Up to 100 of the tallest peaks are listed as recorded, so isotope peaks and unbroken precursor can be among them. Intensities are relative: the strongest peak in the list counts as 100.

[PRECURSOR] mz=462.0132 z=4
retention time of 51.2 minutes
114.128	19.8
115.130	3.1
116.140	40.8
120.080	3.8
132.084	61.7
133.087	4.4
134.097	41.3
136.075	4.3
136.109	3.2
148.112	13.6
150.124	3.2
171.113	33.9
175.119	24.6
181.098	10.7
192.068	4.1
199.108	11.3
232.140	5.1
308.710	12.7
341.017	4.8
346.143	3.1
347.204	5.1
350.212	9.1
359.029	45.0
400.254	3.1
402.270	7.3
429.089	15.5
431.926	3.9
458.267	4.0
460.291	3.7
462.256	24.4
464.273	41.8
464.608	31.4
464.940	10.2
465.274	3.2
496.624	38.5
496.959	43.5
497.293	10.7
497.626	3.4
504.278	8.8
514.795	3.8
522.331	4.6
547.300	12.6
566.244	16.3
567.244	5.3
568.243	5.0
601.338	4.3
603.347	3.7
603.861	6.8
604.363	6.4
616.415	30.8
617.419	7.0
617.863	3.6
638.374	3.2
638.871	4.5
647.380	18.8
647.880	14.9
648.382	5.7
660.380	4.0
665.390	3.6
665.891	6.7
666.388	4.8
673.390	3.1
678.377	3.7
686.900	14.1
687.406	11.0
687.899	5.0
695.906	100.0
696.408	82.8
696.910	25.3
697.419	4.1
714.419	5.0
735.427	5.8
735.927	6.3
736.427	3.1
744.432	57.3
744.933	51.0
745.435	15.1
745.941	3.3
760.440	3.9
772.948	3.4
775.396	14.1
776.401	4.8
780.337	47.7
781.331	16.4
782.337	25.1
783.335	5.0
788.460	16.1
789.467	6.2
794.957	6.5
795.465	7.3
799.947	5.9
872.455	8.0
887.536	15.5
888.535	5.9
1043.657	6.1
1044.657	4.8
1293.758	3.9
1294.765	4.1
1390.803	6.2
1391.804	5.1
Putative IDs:
1. [+28.0313]-MPTPPSYK[+28.0313]VGDK[+28.0313]IATR, 0.90
Modifications: dimethylation on the N-terminus, dimethylation on K8 and dimethylation on K12 | Chemical formula: C84H141N21O23S | Theoretical neutral mass: 1844.0230 Da | Precursor error: +0.4 ppm | Backbone bonds with an ion: 12 of 15 | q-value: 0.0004 | Protein: Transketolase (Tkt, P40142) | Location: 303-318 | Species: Mus musculus
Matched peaks: 695.906 (y12 2+), 696.408 (y12 2+ isotope), 132.084 (a1), 744.432 (y13 2+), 744.933 (y13 2+ isotope), 496.959 (y13 3+ isotope), 464.273 (y12 3+), 496.624 (y13 3+), 171.113 (internal PT-CO), 464.608 (y12 3+ isotope), 616.415 (y5), 696.910 (y12 2+ 2nd isotope), 175.119 (y1), 647.380 (y11 2+), 788.460 (y7), 887.536 (y8), 745.435 (y13 2+ 2nd isotope), 647.880 (y11 2+ isotope), 686.900 (y12-H2O 2+), 308.710 (y5 2+), 199.108 (internal PT), 687.406 (y12-H2O 2+ isotope), 181.098 (internal PT-H2O), 497.293 (y13 3+ 2nd isotope), 464.940 (y12 3+ 2nd isotope), 504.278 (internal PSYK[+28.0313]), 795.465 (y14 2+ isotope), 617.419 (y5 isotope), 603.861 (y10 2+), 794.957 (y14 2+), 604.363 (y10 2+ isotope), 735.927 (y13-NH3 2+), 1390.803 (y12), 789.467 (y7 isotope), 1043.657 (y9), 888.535 (y8 isotope), 735.427 (y13-H2O 2+), 648.382 (y11 2+ 2nd isotope), 1391.804 (y12 isotope), 347.204 (y3), 714.419 (y6-NH3), 1044.657 (y9 isotope), 522.331 (y9 2+), 638.871 (y11-NH3 2+), 133.087 (a1 isotope), 136.075 (imm Y), 601.338 (internal PPSYK[+28.0313]), 1294.765 (y11 isotope), 1293.758 (y11), 431.926 (y11 3+), 460.291 (y4), 603.347 (internal PSYK[+28.0313]V), 497.626 (y13 3+ 3rd isotope), 745.941 (y13 2+ 3rd isotope), 638.374 (y11-H2O 2+), 465.274 (y12 3+ 3rd isotope), 736.427 (y13-NH3 2+ isotope)

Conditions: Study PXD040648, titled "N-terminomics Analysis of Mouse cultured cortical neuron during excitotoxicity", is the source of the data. Material from Mus musculus was analysed. Sample conditions: strain: C57BL/6; material: primary cortical neurons (embryonic, 7 days in vitro); medium: neurobasal medium with B27; extract: N-terminal peptide enrichment (TAILS); fraction: fraction 2. Protease used: trypsin. Setup: LTQ Orbitrap, HCD.